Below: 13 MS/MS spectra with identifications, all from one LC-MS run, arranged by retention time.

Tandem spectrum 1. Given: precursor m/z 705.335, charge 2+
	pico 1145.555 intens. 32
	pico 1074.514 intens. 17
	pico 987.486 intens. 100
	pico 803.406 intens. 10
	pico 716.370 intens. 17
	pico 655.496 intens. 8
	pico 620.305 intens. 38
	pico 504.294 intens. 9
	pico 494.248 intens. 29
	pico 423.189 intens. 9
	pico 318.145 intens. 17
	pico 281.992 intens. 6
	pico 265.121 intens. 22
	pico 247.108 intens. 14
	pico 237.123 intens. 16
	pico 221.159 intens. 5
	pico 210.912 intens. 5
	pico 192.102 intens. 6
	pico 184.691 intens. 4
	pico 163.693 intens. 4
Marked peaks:
716.370,y7+
803.406,y8+
987.486,y10+
494.248,y10++
1074.514,y11+
1145.555,y12+
265.121,b2+
423.189,b4+
247.108,b2-H2O+
318.145,b3-H2O+
237.123,a2+
Top candidate: YTASPSSGVSSNPR - strong, 90%
Modifications: none; Protein: (thale cress) hypothetical protein (AXX17_At2g42290, A0A178W0N5); Species: Arabidopsis thaliana; Precursor neutral mass: 1408.655 Da

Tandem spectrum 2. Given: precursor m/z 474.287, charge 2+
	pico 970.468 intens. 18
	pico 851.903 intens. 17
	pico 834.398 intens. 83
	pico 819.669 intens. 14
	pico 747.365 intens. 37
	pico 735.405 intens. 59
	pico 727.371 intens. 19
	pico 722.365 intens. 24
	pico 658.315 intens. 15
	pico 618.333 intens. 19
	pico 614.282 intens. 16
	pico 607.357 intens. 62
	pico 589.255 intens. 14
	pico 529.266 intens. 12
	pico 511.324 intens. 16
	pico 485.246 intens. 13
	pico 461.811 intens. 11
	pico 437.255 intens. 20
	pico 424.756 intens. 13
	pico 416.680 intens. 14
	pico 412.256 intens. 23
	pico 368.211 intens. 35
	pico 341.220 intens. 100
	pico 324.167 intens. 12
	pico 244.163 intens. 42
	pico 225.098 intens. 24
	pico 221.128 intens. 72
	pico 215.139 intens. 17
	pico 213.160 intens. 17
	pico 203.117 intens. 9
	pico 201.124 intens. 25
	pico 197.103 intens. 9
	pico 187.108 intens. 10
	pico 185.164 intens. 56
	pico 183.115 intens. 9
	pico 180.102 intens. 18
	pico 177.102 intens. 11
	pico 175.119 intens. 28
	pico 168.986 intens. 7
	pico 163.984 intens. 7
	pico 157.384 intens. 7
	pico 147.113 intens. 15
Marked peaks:
147.113,y1+
244.163,y2+
341.220,y3+
412.256,y4+
511.324,y5+
368.211,y7++
424.756,y8++
213.160,b2+
437.255,b4+
607.357,b6+
185.164,a2+
183.115,internal-LS-H2O
197.103,internal-SH-CO
201.124,internal-LS
225.098,internal-SH
324.167,internal-SHV
Top candidate: VLSHVAPPK - very strong, 99%
Modifications: none; Precursor neutral mass: 946.559 Da

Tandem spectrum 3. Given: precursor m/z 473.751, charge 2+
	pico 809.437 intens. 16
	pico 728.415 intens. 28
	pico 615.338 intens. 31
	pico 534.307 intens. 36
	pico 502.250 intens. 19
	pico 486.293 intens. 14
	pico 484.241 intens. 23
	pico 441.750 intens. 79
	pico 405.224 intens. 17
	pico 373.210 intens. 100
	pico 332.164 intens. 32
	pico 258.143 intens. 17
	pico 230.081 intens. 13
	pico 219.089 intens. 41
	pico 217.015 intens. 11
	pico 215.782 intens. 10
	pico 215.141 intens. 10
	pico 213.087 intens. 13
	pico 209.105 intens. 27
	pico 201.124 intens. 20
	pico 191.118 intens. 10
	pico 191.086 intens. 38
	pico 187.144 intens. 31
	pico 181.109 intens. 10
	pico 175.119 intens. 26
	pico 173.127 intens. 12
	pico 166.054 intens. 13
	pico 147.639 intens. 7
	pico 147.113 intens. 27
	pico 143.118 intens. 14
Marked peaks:
147.113,y1+
373.210,y3+
502.250,y4+
615.338,y5+
728.415,y6+
332.164,b3+
258.143,y2-H2O+
484.241,y4-H2O+
191.086,a2+
441.750,p-CH4SO++
Top candidate: M(ox)ALIEPEK - very strong, 99%
Modifications: oxidation on M1; Precursor neutral mass: 945.487 Da

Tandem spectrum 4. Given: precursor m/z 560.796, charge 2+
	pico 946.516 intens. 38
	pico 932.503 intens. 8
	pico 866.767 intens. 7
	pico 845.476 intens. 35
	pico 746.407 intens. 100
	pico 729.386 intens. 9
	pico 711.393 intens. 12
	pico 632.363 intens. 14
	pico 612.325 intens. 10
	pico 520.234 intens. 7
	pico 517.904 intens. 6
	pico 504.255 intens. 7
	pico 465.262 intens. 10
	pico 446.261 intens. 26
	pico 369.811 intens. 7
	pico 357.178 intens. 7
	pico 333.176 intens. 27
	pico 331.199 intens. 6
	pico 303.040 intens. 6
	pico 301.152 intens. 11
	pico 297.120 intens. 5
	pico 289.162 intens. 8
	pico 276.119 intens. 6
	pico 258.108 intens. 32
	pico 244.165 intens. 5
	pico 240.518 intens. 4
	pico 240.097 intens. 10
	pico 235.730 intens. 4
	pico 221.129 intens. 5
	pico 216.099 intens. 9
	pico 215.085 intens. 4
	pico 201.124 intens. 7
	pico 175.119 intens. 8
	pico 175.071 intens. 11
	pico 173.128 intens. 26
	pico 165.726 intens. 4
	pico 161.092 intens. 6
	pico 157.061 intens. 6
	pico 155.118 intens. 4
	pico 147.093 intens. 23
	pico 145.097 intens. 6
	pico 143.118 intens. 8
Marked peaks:
333.176,y3+
446.261,y4+
632.363,y6+
746.407,y7+
845.476,y8+
946.516,y9+
175.071,b2+
276.119,b3+
729.386,y7-NH3+
157.061,b2-H2O+
258.108,b3-H2O+
357.178,b4-H2O+
173.128,internal-TV-CO
201.124,internal-TV
301.152,internal-VNS
Top candidate: SSTVNSVIGEK - very strong, 99%
Modifications: none; Precursor neutral mass: 1119.577 Da

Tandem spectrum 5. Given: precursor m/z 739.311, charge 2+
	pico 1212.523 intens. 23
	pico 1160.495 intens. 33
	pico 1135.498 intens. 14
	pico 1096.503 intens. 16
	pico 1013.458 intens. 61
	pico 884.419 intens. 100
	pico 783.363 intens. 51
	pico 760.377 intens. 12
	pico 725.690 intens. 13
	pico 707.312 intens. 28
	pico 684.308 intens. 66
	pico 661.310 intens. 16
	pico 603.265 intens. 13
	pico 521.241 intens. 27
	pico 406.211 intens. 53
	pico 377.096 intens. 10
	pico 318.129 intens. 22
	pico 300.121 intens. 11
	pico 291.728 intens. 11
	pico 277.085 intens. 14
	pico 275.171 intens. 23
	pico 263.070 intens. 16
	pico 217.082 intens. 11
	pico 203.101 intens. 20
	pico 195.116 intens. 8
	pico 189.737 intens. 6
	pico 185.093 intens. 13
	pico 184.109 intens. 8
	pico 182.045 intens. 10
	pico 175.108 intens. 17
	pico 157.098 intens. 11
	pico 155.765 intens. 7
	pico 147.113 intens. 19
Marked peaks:
147.113,y1+
275.171,y3+
406.211,y4+
521.241,y5+
684.308,y6+
783.363,y7+
884.419,y8+
1013.458,y9+
1160.495,y10+
203.101,b2+
318.129,b3+
1096.503,y10-CH4SO+
185.093,b2-H2O+
300.121,b3-H2O+
175.108,a2+
707.312,p-CH4SO++
217.082,internal-TD
263.070,internal-DM(ox)
277.085,internal-M(ox)E
Top candidate: TTDM(ox)ETVYDMGAK - very strong, 99%
Modifications: oxidation on M4; Precursor neutral mass: 1476.607 Da

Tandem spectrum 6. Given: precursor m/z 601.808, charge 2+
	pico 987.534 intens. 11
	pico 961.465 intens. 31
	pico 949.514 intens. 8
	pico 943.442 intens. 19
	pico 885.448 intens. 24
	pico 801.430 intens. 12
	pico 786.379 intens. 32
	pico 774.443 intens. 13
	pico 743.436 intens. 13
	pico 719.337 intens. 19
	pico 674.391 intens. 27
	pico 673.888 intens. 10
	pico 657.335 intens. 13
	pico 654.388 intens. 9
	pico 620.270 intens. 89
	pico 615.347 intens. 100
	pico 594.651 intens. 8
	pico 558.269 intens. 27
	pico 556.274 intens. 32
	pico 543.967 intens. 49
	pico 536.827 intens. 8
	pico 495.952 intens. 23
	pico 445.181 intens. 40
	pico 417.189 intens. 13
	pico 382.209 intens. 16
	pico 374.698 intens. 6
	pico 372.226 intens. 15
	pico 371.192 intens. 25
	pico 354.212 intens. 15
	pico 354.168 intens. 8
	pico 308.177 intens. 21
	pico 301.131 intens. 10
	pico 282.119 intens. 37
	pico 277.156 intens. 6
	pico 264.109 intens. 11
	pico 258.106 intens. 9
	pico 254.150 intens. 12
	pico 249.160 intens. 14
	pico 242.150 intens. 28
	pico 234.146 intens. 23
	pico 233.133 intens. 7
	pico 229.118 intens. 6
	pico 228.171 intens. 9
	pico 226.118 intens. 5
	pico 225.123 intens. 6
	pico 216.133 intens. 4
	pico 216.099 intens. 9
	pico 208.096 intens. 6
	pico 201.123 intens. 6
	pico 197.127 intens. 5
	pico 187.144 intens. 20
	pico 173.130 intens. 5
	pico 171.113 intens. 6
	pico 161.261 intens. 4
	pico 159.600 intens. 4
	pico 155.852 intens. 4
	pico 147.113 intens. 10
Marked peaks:
147.113,y1+
620.270,y5+
719.337,y6+
961.465,y8+
242.150,b2+
371.192,b3+
556.274,y5-CH4SO+
225.123,b2-NH3+
354.168,b3-NH3+
Top candidate: LQELVPNM(ox)DK - very strong, 98%
Modifications: oxidation on M8; Precursor neutral mass: 1201.601 Da

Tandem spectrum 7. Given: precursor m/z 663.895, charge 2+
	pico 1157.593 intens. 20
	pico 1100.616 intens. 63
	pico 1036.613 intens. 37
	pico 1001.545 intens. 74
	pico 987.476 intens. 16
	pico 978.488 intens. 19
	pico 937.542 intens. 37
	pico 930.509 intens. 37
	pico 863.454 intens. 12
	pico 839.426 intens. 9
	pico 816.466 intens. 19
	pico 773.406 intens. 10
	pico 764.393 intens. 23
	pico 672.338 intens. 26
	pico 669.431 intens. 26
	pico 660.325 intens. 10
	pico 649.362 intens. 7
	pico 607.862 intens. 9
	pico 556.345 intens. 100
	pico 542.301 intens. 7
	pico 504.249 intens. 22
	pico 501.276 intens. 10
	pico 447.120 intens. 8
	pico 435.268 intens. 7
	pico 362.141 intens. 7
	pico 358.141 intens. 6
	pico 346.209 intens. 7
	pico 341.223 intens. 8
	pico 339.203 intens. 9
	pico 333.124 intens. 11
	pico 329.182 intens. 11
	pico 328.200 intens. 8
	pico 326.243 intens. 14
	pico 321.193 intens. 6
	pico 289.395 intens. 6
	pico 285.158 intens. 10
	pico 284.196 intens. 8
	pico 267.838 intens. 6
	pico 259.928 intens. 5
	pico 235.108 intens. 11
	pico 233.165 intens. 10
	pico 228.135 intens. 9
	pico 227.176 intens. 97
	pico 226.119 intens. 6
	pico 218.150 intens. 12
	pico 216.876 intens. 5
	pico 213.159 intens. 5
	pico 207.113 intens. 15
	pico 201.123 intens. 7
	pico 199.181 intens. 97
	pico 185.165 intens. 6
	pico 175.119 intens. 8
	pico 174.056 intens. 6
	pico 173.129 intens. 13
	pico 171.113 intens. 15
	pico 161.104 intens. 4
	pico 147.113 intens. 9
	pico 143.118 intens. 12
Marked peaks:
147.113,y1+
218.150,y2+
346.209,y3+
556.345,y5+
669.431,y6+
816.466,y7+
930.509,y8+
1001.545,y9+
501.276,y9++
1100.616,y10+
227.176,b2+
326.243,b3+
201.123,y2-NH3+
328.200,y3-H2O+
329.182,y3-NH3+
937.542,y9-CH4SO+
1036.613,y10-CH4SO+
542.301,y10-NH3++
199.181,a2+
143.118,internal-VA-CO
171.113,internal-VA
185.165,internal-IV-CO
213.159,internal-IV
284.196,internal-IVA
285.158,internal-VAN
333.124,internal-ANM(ox)
339.203,internal-PLQ
Top candidate: IIVANM(ox)LPLQAK - very strong, 99%
Modifications: oxidation on M6; Precursor neutral mass: 1325.775 Da

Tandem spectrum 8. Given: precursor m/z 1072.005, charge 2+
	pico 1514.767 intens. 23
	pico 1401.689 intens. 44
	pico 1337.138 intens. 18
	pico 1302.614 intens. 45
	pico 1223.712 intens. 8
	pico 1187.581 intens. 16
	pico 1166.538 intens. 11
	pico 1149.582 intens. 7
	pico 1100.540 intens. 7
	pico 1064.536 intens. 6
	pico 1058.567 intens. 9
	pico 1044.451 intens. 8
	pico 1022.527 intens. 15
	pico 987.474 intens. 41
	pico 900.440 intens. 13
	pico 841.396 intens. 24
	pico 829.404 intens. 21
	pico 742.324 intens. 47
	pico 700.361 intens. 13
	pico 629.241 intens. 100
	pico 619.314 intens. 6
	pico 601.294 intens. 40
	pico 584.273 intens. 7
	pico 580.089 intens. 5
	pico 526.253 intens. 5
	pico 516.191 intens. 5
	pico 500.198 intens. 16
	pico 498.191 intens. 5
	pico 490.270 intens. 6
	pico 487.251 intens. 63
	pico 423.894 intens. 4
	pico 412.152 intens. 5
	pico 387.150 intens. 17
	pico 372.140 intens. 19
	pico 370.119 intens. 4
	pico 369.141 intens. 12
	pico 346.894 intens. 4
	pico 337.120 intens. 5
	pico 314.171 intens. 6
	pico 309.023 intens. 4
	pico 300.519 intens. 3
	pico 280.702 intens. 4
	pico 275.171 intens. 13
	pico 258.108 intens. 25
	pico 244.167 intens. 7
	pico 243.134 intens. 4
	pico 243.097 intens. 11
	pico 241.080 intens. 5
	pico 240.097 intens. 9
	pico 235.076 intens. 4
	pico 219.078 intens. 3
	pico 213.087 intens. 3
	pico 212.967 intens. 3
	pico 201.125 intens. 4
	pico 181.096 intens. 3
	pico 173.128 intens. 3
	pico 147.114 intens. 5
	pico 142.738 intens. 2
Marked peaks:
147.114,y1+
275.171,y2+
487.251,y4+
601.294,y5+
700.361,y6+
829.404,y7+
900.440,y8+
987.474,y9+
1187.581,y11+
1302.614,y12+
1401.689,y13+
1514.767,y14+
243.097,b2+
372.140,b3+
500.198,b4+
629.241,b5+
742.324,b6+
841.396,b7+
584.273,y5-NH3+
173.128,internal-SL-CO
201.125,internal-SL
213.087,internal-PD
240.097,internal-EQ-H2O
243.134,internal-EI
258.108,internal-EQ
369.141,internal-EEQ-H2O
387.150,internal-EEQ
516.191,internal-EEQE
Top candidate: (ac)-AEEQEIVDSLSAEVNPDQK - very strong, 99%
Modifications: acetylation on the N-terminus; Precursor neutral mass: 2141.995 Da

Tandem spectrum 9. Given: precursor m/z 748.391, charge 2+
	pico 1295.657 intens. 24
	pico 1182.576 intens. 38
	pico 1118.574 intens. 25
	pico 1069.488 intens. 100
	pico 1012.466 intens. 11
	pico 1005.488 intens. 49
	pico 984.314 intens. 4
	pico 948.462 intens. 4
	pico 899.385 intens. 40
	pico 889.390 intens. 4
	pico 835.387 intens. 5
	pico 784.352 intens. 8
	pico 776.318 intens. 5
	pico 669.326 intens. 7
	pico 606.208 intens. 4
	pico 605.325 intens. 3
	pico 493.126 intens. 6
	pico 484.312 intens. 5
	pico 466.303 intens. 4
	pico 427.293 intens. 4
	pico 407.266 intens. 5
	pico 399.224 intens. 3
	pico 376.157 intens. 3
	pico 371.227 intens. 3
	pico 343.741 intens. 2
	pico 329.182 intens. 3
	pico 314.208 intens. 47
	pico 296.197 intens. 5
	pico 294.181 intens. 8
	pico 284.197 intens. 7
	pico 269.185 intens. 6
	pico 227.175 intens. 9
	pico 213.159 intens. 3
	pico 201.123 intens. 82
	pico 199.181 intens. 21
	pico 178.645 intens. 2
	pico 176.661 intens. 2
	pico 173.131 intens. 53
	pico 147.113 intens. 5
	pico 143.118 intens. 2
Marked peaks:
147.113,y1+
294.181,y2+
407.266,y3+
669.326,y5+
784.352,y6+
899.385,y7+
1012.466,y8+
1069.488,y9+
1182.576,y10+
1295.657,y11+
201.123,b2+
314.208,b3+
427.293,b4+
484.312,b5+
605.325,y5-CH4SO+
835.387,y7-CH4SO+
948.462,y8-CH4SO+
1005.488,y9-CH4SO+
1118.574,y10-CH4SO+
296.197,b3-H2O+
466.303,b5-H2O+
173.131,a2+
199.181,internal-LL-CO
213.159,internal-VL
227.175,internal-LL
284.197,internal-LLG
376.157,internal-M(ox)DI
399.224,internal-LGID
493.126,internal-DDM(ox)D
Top candidate: TVLLGIDDM(ox)DIFK - very strong, 99%
Modifications: oxidation on M9; Protein: Probable alpha,alpha-trehalose-phosphate synthase [UDP-forming] 7 (TPS7, Q9LMI0); Species: Arabidopsis thaliana; Precursor neutral mass: 1494.767 Da

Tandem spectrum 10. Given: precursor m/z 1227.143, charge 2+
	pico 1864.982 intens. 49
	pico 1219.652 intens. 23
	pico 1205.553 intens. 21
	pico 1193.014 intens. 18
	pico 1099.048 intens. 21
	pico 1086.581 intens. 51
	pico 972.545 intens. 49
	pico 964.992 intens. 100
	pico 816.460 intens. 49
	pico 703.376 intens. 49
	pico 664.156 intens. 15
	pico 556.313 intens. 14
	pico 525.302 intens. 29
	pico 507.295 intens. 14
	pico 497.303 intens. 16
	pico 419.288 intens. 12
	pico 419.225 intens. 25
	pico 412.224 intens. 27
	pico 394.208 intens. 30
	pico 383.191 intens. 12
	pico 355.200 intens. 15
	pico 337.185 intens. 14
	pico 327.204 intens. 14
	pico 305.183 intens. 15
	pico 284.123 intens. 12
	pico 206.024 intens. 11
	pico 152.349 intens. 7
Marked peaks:
305.183,y3+
419.225,y4+
703.376,y7+
816.460,y8+
972.545,y10+
1086.581,y11+
964.992,y19++
412.224,b5+
525.302,b6+
1864.982,y19-CH4SO+
394.208,b5-H2O+
507.295,b6-H2O+
284.123,internal-PAD
327.204,internal-GVLG
355.200,internal-LSGP
383.191,internal-PADV
Top candidate: GLSGPLPADVAM(ox)ELNGVLGNLNGTK - strong, 90%
Modifications: oxidation on M12; Protein: SUPPRESSOR-OF-WHITE-APRICOT/SURP RNA-binding domain containing protein 1 (SWAP1, O49570); Species: Arabidopsis thaliana; Precursor neutral mass: 2452.271 Da

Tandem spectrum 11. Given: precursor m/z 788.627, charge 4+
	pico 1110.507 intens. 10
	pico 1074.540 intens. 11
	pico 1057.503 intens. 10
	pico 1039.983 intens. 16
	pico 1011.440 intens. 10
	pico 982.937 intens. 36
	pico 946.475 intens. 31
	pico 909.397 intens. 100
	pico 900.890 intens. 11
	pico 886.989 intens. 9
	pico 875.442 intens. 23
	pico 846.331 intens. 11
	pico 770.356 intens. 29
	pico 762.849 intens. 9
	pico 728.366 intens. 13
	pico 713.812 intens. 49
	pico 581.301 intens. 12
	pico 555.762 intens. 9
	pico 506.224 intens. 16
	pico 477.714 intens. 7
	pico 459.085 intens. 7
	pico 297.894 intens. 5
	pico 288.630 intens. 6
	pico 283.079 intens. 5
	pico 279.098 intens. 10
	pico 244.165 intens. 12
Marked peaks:
244.165,y2+
581.301,y5+
728.366,y6+
875.442,y7+
946.475,y8+
1074.540,y9+
477.714,b8++
1011.440,b9+
506.224,b9++
1110.507,b10+
555.762,b10++
713.812,b13++
770.356,b14++
909.397,b16++
982.937,b17++
1057.503,y9-NH3+
900.890,b16-NH3++
279.098,internal-YD
Top candidate: SDIRHDETGVSNDLYDFLQAFFAEHPK - very strong, 99%
Modifications: none; Precursor neutral mass: 3150.479 Da

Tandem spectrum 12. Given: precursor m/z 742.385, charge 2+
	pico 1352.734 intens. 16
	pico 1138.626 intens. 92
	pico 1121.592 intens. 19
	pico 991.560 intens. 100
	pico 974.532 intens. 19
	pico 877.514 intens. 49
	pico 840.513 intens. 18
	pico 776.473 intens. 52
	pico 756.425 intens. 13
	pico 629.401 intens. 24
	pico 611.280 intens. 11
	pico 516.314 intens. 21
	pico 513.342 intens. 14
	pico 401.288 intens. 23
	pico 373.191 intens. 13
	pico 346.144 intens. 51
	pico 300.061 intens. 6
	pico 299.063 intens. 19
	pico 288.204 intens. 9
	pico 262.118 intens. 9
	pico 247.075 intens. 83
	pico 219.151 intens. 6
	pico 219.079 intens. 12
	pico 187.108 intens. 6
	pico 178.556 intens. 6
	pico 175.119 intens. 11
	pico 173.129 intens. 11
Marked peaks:
175.119,y1+
288.204,y2+
401.288,y3+
516.314,y4+
629.401,y5+
776.473,y6+
877.514,y7+
991.560,y8+
1138.626,y9+
1352.734,y11+
247.075,b2+
346.144,b3+
974.532,y8-NH3+
1121.592,y9-NH3+
219.079,a2+
262.118,internal-FN
Top candidate: MDVFNTFIDLLR - very strong, 99%
Modifications: none; Precursor neutral mass: 1482.755 Da

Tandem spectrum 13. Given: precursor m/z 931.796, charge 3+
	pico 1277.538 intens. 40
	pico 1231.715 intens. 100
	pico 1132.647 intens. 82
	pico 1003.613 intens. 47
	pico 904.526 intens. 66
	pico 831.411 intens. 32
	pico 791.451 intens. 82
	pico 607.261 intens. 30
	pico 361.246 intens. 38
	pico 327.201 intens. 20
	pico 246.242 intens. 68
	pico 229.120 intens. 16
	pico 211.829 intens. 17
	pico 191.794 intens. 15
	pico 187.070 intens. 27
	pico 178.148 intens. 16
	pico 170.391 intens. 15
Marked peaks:
361.246,y3+
791.451,y7+
904.526,y8+
1003.613,y9+
1132.647,y10+
1231.715,y11+
607.261,b6+
1277.538,b13+
187.070,internal-AD
229.120,internal-LD
Top candidate: EAMGFALDNADAAGEVVEVLTESLTLK - strong, 90%
Modifications: none; Precursor neutral mass: 2792.366 Da

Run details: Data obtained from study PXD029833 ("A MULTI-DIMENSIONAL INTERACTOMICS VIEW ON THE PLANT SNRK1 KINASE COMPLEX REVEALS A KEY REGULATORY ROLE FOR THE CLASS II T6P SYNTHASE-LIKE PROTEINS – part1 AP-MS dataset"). Sampled organism(s): Arabidopsis thaliana. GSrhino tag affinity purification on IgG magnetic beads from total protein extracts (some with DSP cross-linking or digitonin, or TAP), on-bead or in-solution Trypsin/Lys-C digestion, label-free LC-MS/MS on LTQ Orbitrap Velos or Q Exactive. Cleavage enzyme: trypsin.